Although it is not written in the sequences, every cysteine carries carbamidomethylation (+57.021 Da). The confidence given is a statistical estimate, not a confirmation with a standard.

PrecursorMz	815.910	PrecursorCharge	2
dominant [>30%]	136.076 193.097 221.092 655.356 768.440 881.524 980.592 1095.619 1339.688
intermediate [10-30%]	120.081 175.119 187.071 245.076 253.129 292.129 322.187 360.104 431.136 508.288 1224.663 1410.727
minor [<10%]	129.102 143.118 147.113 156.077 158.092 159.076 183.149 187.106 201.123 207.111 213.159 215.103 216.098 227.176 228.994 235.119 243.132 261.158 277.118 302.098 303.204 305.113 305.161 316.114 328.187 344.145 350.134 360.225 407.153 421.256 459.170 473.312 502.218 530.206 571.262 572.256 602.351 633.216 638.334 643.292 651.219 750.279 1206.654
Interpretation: GYADEDVLLFSVFR (99%)
Mods: none; Matched intensity: 85%; Backbone bonds with an ion: 12 of 13; Order taken from the database: G1-Y2
Peaks accounted for: 193.097 [a2]; 881.524 [y7]; 768.440 [y6]; 136.076 [immonium Y]; 221.092 [b2]; 655.356 [y5]; 1095.619 [y9]; 980.592 [y8]; 1339.688 [y11]; 508.288 [y4]; 1224.663 [y10]; 1410.727 [y12]; 175.119 [y1]; 187.071 [AD internal]; 245.076 [DE internal]; 360.104 [DED internal]; 292.129 [b3]; 120.081 [immonium F]; 322.187 [y2]; 305.161 [y2-NH3]; 421.256 [y3]; 407.153 [b4]; 344.145 [EDV internal]; 316.114 [ADE internal]; 350.134 [YAD internal]; 633.216 [b6-H2O]; 651.219 [b6]; 159.076 [AD-CO internal]; 459.170 [DEDV internal]; 473.312 [VLLF internal]; 1206.654 [y10-H2O]; 215.103 [DV internal]; 328.187 [DVL internal]; 638.334 [y5-NH3]; 187.106 [SV internal]; 261.158 [LF internal]; 158.092 [y1-NH3]; 227.176 [LL internal]; 213.159 [VL internal]

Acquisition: Experimental condition: organism: Metallosphaera javensis; material: whole cells; treatment: none (host monoculture). Digest: trypsin. MS/MS on Orbitrap Exploris 480, fragmentation by HCD.